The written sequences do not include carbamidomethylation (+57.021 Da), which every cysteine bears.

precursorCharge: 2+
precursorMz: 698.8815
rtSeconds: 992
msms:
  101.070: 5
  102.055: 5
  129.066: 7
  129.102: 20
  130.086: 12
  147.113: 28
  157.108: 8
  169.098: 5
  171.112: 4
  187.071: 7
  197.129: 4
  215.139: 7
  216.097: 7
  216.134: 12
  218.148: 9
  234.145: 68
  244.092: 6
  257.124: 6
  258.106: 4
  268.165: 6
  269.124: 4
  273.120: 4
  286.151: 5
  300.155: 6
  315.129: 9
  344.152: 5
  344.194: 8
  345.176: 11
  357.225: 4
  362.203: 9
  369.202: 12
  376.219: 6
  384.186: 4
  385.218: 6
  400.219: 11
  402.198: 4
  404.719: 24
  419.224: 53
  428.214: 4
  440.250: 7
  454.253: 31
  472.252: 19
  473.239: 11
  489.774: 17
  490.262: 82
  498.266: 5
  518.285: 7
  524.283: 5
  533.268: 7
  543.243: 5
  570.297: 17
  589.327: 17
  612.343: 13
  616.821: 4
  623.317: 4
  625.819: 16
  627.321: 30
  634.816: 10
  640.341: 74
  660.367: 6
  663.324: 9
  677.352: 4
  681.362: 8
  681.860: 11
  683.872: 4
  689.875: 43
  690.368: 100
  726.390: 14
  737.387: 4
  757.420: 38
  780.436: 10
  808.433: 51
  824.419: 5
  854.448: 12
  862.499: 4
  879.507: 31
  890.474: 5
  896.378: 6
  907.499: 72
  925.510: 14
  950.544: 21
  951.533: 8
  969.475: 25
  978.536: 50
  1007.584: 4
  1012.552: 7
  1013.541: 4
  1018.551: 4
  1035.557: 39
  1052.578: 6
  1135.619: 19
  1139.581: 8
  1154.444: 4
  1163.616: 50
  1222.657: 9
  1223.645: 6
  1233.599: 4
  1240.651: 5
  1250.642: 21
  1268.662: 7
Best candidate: REVSPAPAVAGQSK, confident, 99%
Modified residues: none
Molecular formula: C59H101N19O20
Calculated mass: 1395.7470 Da
Error: +1.0 ppm
Explained intensity: 78%
Backbone bonds with an ion: 12 of 13
Peak annotations:
y1+	147.113
y2+	234.145
y3+	362.203
y4+	419.224
y5+	490.262
y6+	589.327
y7+	660.367
y8+	757.420
y10+	925.510
y13+	1240.651
b2+	286.151
b3+	385.218
b4+	472.252
b6+	640.341
b7+	737.387
b7++	369.202
b8+	808.433
b8++	404.719
b9+	907.499
b9++	454.253
b10+	978.536
b10++	489.774
b11+	1035.557
b11++	518.285
b12+	1163.616
b13+	1250.642
y1-H2O+	129.102
y1-NH3+	130.086
y2-H2O+	216.134
y3-H2O+	344.194
y3-NH3+	345.176
y4-NH3+	402.198
y5-NH3+	473.239
y11-NH3++	498.266
b2-NH3+	269.124
b6-NH3+	623.317
b9-NH3+	890.474
b13-H2O++	616.821
a3+	357.225
a6+	612.343
a8+	780.436
a9+	879.507
a10+	950.544
a12+	1135.619
a13+	1222.657
precursor-H2O++	689.875
precursor-NH3++	690.368
AG internal	129.066
PA internal	169.098
AV internal	171.112
QS internal	216.097
AGQ internal	257.124
PAV internal	268.165
GQS internal	273.120
PAVAGQ internal	524.283
imm. Q	101.070
imm. E	102.055

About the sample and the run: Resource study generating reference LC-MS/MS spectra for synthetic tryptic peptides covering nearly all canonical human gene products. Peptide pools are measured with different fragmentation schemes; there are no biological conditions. Experimental condition: run type: standard. Fragmentation | HCD. The peptides are synthetic standards.